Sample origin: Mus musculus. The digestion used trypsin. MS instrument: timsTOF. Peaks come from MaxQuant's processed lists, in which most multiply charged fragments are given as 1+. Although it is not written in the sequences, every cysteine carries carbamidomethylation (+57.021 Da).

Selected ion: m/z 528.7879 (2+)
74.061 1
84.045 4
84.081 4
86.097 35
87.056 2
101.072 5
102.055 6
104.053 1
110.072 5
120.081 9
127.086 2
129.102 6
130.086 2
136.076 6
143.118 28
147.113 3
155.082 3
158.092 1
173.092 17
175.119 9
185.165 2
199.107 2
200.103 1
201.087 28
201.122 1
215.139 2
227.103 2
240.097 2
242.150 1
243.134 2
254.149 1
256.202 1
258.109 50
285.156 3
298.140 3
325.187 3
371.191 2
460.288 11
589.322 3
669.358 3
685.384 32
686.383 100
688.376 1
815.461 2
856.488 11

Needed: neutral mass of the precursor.
Evaluating 2 × (m/z − 1.00728) gives 1055.561 Da.

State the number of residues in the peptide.
Peptide length = 10 residues.

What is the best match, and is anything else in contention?
AEGIPEALTR
Confidence: confident
Competing matches: none

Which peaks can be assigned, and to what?
* 175.119 = y1
* 460.288 = y4
* 686.383 = y6
* 856.488 = y8
* 201.087 = b2
* 258.109 = b3
* 371.191 = b4
* 158.092 = y1-NH3
* 669.358 = y6-NH3
* 240.097 = b3-H2O
* 173.092 = a2
* 199.107 = int PE-CO
* 215.139 = int LT
* 227.103 = int PE
* 298.140 = int PEA
* 74.061 = immonium T
* 84.045 = immonium E-H2O
* 86.097 = immonium L/I
* 102.055 = immonium E

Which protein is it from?
ATP-citrate synthase (Acly, Q91V92), residues 588 to 597.